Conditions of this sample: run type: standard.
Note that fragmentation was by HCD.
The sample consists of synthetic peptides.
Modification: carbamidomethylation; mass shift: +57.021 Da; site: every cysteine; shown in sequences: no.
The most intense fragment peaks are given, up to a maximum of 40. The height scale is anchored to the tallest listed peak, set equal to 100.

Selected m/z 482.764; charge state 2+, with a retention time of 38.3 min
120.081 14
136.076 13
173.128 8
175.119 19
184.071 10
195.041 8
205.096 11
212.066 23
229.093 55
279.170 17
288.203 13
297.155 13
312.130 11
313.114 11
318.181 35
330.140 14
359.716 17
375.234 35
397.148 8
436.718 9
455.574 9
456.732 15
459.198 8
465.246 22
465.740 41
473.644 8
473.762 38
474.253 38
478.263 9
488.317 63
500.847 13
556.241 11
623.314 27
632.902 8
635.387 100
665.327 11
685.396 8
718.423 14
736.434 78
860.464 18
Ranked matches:
  NNTFLSLR [99%]
Modified residues: none
Elemental formula: C42H69N13O13
Calculated monoisotopic mass: 963.5138 Da
Share of listed intensity explained: 62%
Order not shown by the fragments: none
Annotated peaks: [(120.081, "imm. F"), (175.119, "y1"), (212.066, "b2-NH3"), (229.093, "b2"), (288.203, "y2"), (312.130, "b3-H2O"), (313.114, "b3-NH3"), (330.140, "b3"), (359.716, "y6-H2O++"), (375.234, "y3"), (459.198, "b4-H2O"), (473.762, "precursor-H2O++"), (474.253, "precursor-NH3++"), (488.317, "y4"), (635.387, "y5"), (718.423, "y6-H2O"), (736.434, "y6")]